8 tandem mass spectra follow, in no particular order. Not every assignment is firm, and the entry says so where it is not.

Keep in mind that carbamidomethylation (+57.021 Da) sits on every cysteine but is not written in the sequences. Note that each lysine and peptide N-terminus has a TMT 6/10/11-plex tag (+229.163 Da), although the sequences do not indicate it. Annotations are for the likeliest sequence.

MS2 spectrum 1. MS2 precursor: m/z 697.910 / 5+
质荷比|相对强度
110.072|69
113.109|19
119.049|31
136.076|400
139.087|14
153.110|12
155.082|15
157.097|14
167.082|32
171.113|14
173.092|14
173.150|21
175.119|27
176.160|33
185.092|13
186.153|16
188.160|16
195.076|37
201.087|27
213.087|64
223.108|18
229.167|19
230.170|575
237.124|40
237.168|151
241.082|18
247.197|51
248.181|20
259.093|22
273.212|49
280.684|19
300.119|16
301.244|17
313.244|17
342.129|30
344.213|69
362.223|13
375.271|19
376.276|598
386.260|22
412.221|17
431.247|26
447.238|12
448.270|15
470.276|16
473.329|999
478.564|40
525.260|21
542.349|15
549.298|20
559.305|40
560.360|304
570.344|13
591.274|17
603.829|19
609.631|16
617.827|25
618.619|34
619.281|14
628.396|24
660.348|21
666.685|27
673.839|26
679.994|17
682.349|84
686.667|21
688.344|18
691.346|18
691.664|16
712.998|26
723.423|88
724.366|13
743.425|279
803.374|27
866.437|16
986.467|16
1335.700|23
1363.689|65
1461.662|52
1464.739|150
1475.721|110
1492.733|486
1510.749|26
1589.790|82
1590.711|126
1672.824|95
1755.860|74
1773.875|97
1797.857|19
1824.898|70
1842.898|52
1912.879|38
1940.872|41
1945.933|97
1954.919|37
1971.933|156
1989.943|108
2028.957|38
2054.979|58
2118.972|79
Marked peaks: 376.276 is y1 | 473.329 is y2 | 237.168 is y2 2+ | 560.360 is y3 | 280.684 is y3 2+ | 723.423 is y4 | 628.396 is b3 | 743.425 is b4 | 1461.662 is b9 | 1590.711 is b10 | 542.349 is y3-H2O | 549.298 is b7-H3PO4 2+ | 617.827 is b8-H3PO4 2+ | 1363.689 is b9-H3PO4 | 682.349 is b9-H3PO4 2+ | 1492.733 is b10-H3PO4 | 1589.790 is b11-H3PO4 | 157.097 is internal SP-CO | 167.082 is internal SP-H2O | 173.092 is internal AE-CO | 185.092 is internal SP | 201.087 is internal AE | 241.082 is internal EE-H2O | 259.093 is internal EE | 110.072 is imm H | 136.076 is imm Y | 230.170 is intact tag
Potential peptides:
1) IERDS[Phospho]REHEEPTTS[Phospho]EM[Oxidation]AEETYSPK - very low, 30%
2) IERDS[Phospho]REHEEPT[Phospho]TSEM[Oxidation]AEETYSPK - very low, 25%
3) IERDS[Phospho]REHEEPTT[Phospho]SEM[Oxidation]AEETYSPK - very low, 25%
4) IERDS[Phospho]REHEEPTTSEM[Oxidation]AEET[Phospho]YSPK - very low, 10%
Localization is not certain.

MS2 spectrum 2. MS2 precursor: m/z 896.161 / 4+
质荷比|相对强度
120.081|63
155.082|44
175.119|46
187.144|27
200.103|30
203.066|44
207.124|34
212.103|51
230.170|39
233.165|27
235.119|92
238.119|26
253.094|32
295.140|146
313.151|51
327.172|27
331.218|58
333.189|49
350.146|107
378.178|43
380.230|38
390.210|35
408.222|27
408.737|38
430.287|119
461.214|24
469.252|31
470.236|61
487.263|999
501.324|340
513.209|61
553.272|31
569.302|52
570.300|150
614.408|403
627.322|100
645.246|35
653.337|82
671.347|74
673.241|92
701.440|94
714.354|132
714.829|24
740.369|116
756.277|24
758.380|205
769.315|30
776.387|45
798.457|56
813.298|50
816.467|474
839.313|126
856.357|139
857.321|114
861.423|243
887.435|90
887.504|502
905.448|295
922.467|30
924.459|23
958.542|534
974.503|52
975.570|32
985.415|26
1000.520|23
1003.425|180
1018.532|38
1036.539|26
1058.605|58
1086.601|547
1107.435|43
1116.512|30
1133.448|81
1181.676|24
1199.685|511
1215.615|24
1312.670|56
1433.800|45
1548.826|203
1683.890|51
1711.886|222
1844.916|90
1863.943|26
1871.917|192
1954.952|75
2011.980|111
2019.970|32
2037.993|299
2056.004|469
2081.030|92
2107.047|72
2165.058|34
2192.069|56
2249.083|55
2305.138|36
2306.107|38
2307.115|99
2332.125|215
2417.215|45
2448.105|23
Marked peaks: 175.119 is y1 | 333.189 is y3 | 390.210 is y4 | 487.263 is y5 | 856.357 is y8 | 1003.425 is y9 | 1116.512 is y10 | 714.829 is y14 2+ | 331.218 is b1 | 430.287 is b2 | 501.324 is b3 | 614.408 is b4 | 701.440 is b5 | 816.467 is b6 | 887.504 is b7 | 958.542 is b8 | 1086.601 is b9 | 1199.685 is b10 | 1433.800 is b12 | 1548.826 is b13 | 1711.886 is b14 | 1871.917 is b15 | 469.252 is y5-H2O | 470.236 is y5-NH3 | 570.300 is y6-H3PO4 | 671.347 is y7-H3PO4 | 758.380 is y8-H3PO4 | 905.448 is y9-H3PO4 | 985.415 is y9-H2O | 1018.532 is y10-H3PO4 | 798.457 is b6-H2O | 1181.676 is b10-H2O | 1954.952 is b16-H2O | 2056.004 is b17-H3PO4 | 2448.105 is b21-H2O | 1058.605 is a9 | 1683.890 is a14 | 155.082 is internal PG | 200.103 is internal AQ | 203.066 is internal SD | 207.124 is internal PH-CO | 212.103 is internal PGG | 235.119 is internal PH | 253.094 is internal HD | 313.151 is internal PGGT | 350.146 is internal PHD | 513.209 is internal PHDY | 673.241 is internal PHDYC | 120.081 is imm F | 230.170 is intact tag
Potential peptides:
1) TVAISDAAQLPHDYCTT[Phospho]PGGTLFSTT[Phospho]PGGTR - medium, 70%
2) TVAISDAAQLPHDYCT[Phospho]TPGGTLFSTT[Phospho]PGGTR - very low, 25%
Localization is not certain.

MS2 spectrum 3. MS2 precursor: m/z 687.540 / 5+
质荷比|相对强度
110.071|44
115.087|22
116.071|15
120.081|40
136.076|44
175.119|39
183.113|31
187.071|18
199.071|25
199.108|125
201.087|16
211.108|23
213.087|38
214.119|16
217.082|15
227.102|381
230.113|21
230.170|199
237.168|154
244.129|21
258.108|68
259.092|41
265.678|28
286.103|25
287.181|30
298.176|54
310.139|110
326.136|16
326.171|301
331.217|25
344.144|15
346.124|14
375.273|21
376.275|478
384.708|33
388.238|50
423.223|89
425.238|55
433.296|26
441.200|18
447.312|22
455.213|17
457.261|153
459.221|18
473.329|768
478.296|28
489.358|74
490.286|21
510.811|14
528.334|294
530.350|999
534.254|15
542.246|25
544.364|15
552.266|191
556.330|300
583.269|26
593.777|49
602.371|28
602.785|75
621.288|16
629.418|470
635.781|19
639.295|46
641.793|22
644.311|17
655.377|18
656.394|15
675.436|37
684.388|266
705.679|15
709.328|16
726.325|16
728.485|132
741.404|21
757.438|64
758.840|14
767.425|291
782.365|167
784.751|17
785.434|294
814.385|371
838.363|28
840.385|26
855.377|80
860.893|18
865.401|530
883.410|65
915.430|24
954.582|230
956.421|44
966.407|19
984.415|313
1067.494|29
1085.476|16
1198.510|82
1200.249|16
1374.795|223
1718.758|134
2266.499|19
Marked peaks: 376.275 is y1 | 473.329 is y2 | 237.168 is y2 2+ | 530.350 is y3 | 265.678 is y3 2+ | 629.418 is y4 | 728.485 is y5 | 954.582 is y7 | 331.217 is b1 | 388.238 is b2 | 782.365 is b5 | 883.410 is b6 | 457.261 is b3-H3PO4 | 556.330 is b4-H3PO4 | 684.388 is b5-H3PO4 | 785.434 is b6-H3PO4 | 865.401 is b6-H2O | 187.071 is internal DA | 199.071 is internal ES-H2O | 199.108 is internal TP | 201.087 is internal AE | 213.087 is internal PD | 217.082 is internal ES | 227.102 is internal PE | 230.113 is internal QT | 258.108 is internal DAA | 259.092 is internal EE | 310.139 is internal PPD | 326.136 is internal EVD-H2O | 326.171 is internal PDL | 344.144 is internal EVD | 346.124 is internal SEE | 423.223 is internal PPDL | 425.238 is internal PEVV | 455.213 is internal PDLE | 542.246 is internal PDLES | 552.266 is internal PPDLE | 639.295 is internal PPDLES | 230.170 is intact tag
Potential peptides:
1) TGS[Phospho]VQTPPDLESSEEVDAAEGAPEVVGPK - fairly high, 90%

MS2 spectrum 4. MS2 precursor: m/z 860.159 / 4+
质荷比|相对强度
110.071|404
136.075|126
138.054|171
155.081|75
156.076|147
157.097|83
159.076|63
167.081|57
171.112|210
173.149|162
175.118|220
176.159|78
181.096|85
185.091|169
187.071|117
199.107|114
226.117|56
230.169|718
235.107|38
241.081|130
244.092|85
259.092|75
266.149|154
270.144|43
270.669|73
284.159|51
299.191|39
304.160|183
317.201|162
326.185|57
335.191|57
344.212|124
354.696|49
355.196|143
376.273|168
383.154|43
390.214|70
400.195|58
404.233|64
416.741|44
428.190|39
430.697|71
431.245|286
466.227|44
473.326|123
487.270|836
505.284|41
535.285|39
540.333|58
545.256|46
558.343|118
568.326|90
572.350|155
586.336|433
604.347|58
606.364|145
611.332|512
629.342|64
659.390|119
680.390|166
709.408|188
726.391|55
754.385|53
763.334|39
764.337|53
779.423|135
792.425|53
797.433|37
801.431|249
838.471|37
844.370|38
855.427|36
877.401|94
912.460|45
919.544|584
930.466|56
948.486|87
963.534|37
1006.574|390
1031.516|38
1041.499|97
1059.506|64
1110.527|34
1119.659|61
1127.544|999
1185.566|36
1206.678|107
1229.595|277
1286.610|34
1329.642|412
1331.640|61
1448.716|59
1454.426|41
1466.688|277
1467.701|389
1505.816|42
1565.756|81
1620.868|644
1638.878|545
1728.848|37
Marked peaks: 175.118 is y1 | 304.160 is y2 | 763.334 is y6 | 430.697 is y7 2+ | 1127.544 is y10 | 1329.642 is y12 | 1466.688 is y13 | 1565.756 is y14 | 317.201 is b1 | 404.233 is b2 | 505.284 is b3 | 604.347 is b4 | 1110.527 is y10-NH3 | 487.270 is b3-H2O | 586.336 is b4-H2O | 801.431 is b7-H3PO4 | 930.466 is b8-H3PO4 | 1059.506 is b9-H3PO4 | 244.092 is internal GGE | 266.149 is internal PSV-H2O | 284.159 is internal PSV | 355.196 is internal PSVA | 400.195 is internal YVH | 428.190 is internal PSGW | 110.071 is imm H | 136.075 is imm Y | 230.169 is intact tag | 1467.701 is y13 13C
Potential peptides:
1) SSTVT[Phospho]GGEEPTPSVAYVHTTPGLPSGWEER - fairly high, 95%

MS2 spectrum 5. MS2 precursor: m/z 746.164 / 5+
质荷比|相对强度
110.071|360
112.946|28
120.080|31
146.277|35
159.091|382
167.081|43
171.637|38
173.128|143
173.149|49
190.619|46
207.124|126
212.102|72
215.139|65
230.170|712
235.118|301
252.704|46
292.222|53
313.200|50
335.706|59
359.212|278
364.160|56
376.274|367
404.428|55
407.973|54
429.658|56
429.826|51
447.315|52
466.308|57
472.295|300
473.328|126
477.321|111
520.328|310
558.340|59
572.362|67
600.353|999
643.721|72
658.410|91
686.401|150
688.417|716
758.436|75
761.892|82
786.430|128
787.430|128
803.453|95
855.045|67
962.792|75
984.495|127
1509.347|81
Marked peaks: 376.274 is y1 | 520.328 is y3 | 688.417 is y5 | 761.892 is y12 2+ | 359.212 is b1 | 472.295 is b2 | 600.353 is b3 | 786.430 is b4 | 335.706 is y5-H2O 2+ | 984.495 is b6-H3PO4 | 572.362 is a3 | 758.436 is a4 | 207.124 is internal HP-CO | 212.102 is internal NP | 215.139 is internal LT | 235.118 is internal HP | 364.160 is internal PHE | 110.071 is imm H | 159.091 is imm W | 230.170 is intact tag | 787.430 is b4 13C
Potential peptides:
1) EIQWES[Phospho]LTTSAAEGAHPSPLM[Oxidation]PHENPASGK - low, 40%
2) EIQWESLTTSAAEGAHPS[Phospho]PLM[Oxidation]PHENPASGK - very low, 30%
3) EIQWESLTTS[Phospho]AAEGAHPSPLM[Oxidation]PHENPASGK - very low, 10%
4) EIQWESLT[Phospho]TSAAEGAHPSPLM[Oxidation]PHENPASGK - very low, 5%
Localization is not certain.

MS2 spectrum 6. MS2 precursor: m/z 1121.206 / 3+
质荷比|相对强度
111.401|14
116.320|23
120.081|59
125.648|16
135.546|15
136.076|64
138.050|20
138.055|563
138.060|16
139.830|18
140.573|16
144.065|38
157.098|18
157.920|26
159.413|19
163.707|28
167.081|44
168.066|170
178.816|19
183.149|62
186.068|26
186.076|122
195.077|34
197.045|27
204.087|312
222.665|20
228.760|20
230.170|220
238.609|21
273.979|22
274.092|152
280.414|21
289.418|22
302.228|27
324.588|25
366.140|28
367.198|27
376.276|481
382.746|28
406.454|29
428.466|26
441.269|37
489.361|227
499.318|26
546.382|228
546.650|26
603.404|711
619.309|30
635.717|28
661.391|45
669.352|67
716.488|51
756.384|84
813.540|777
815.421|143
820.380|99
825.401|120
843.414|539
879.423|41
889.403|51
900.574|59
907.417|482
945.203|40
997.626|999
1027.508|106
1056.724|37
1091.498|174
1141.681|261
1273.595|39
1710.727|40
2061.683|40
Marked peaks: 376.276 is y1 | 489.361 is y2 | 546.382 is y3 | 603.404 is y4 | 716.488 is y5 | 813.540 is y6 | 900.574 is y7 | 997.626 is y8 | 499.318 is y8 2+ | 1141.681 is y10 | 619.309 is b3 | 820.380 is b5 | 907.417 is b6 | 1091.498 is b8 | 441.269 is b2-CH4SO | 669.352 is b4-CH4SO | 756.384 is b5-CH4SO | 843.414 is b6-CH4SO | 889.403 is b6-H2O | 1027.508 is b8-CH4SO | 1273.595 is b10-H3PO4 | 879.423 is a6 | 120.081 is imm F | 230.170 is intact tag
Potential peptides:
1) M[Oxidation]QNNSSPSIS[Phospho]PNTSFTSDGSPSPLGGIK - medium, 65%
2) M[Oxidation]QNNSSPSISPNTS[Phospho]FTSDGSPSPLGGIK - very low, 10%
3) M[Oxidation]QNNSSPSISPNTSFTS[Phospho]DGSPSPLGGIK - very low, 10%
4) M[Oxidation]QNNSSPSISPNTSFT[Phospho]SDGSPSPLGGIK - very low, 5%
Localization is not certain.

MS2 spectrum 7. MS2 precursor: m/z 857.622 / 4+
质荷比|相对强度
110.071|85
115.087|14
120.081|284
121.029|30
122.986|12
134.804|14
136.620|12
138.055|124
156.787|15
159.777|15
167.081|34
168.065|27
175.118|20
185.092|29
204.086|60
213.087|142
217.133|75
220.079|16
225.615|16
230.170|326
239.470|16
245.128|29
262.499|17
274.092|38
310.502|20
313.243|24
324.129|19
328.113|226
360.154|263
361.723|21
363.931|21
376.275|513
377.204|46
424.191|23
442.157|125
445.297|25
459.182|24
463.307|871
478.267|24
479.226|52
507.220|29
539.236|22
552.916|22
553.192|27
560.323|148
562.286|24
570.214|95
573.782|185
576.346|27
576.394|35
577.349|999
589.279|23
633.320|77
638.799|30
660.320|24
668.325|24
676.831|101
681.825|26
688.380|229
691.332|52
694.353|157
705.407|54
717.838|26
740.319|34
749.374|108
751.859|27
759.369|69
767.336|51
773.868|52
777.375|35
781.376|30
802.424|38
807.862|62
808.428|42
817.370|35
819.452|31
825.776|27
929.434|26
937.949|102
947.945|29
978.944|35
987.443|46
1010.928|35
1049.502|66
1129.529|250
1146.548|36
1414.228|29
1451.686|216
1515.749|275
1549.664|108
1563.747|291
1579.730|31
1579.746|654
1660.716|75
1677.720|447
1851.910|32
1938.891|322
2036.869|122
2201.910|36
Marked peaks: 376.275 is y1 | 463.307 is y2 | 577.349 is y3 | 705.407 is y4 | 819.452 is y5 | 1049.502 is y7 | 1146.548 is y8 | 573.782 is y8 2+ | 377.204 is b1 | 562.286 is b3 | 633.320 is b4 | 777.375 is b6 | 445.297 is y2-H2O | 560.323 is y3-NH3 | 688.380 is y4-NH3 | 802.424 is y5-NH3 | 1129.529 is y8-NH3 | 638.799 is y9-NH3 2+ | 759.369 is b6-H2O | 1549.664 is b13-H3PO4 | 1677.720 is b14-H3PO4 | 2036.869 is b17-H3PO4 | 185.092 is internal PD-CO | 213.087 is internal PD | 217.133 is internal PF-CO | 245.128 is internal PF | 328.113 is internal PDD | 360.154 is internal PFD | 442.157 is internal PDDN | 507.220 is internal PFDF | 570.214 is internal PDDNQ | 110.071 is imm H | 120.081 is imm F | 230.170 is intact tag
Potential peptides:
1) M[Oxidation]GQAGST[Phospho]ISNS[Phospho]HAQPFDFPDDNQNSK - very low, 35%
2) M[Oxidation]GQAGST[Phospho]IS[Phospho]NSHAQPFDFPDDNQNSK - very low, 30%
3) M[Oxidation]GQAGSTIS[Phospho]NS[Phospho]HAQPFDFPDDNQNSK - very low, 15%
4) M[Oxidation]GQAGS[Phospho]TISNS[Phospho]HAQPFDFPDDNQNSK - very low, 5%
Localization is not certain.

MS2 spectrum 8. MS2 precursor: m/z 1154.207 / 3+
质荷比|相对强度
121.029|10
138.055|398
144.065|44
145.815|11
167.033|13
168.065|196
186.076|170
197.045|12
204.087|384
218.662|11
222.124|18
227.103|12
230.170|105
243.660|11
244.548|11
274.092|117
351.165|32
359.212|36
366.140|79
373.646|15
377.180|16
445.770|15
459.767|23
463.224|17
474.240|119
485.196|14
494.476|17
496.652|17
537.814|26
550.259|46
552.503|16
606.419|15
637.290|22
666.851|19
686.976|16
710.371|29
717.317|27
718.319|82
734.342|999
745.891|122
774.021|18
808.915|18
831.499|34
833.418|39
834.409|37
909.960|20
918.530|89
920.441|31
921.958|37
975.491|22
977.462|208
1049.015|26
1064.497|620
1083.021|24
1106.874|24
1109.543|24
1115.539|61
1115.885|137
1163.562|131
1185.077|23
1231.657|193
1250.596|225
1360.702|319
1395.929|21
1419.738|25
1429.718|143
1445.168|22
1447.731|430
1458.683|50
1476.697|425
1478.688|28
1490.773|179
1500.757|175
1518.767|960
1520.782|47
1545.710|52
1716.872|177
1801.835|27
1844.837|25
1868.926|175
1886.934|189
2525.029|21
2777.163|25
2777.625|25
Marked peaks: 463.224 is y5 | 550.259 is y6 | 637.290 is y7 | 734.342 is y8 | 833.418 is y9 | 920.441 is y10 | 977.462 is y11 | 1064.497 is y12 | 1163.562 is y13 | 1250.596 is y14 | 1476.697 is y16 | 359.212 is b1 | 474.240 is b2 | 831.499 is b3 | 918.530 is b4 | 459.767 is b4 2+ | 1231.657 is b7 | 1360.702 is b8 | 1447.731 is b9 | 1518.767 is b10 | 1716.872 is b12 | 717.317 is y8-NH3 | 1458.683 is y16-H2O | 1545.710 is y17-H3PO4 | 1429.718 is b9-H2O | 1500.757 is b10-H2O | 1886.934 is b14-H3PO4 | 1419.738 is a9 | 1490.773 is a10 | 227.103 is internal PE | 230.170 is intact tag
Potential peptides:
1) EDKSPSEESAPTTS[Phospho]PESVSGSVPSSGSSGR - high, 98%

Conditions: Source species: Homo sapiens. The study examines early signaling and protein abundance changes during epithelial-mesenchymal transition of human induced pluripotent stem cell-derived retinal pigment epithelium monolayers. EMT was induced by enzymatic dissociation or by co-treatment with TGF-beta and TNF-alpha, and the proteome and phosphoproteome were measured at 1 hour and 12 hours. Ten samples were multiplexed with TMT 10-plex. Digestion was done with trypsin. Instrument = Q Exactive. The software merged each recognised isotope cluster into one peak at charge 1.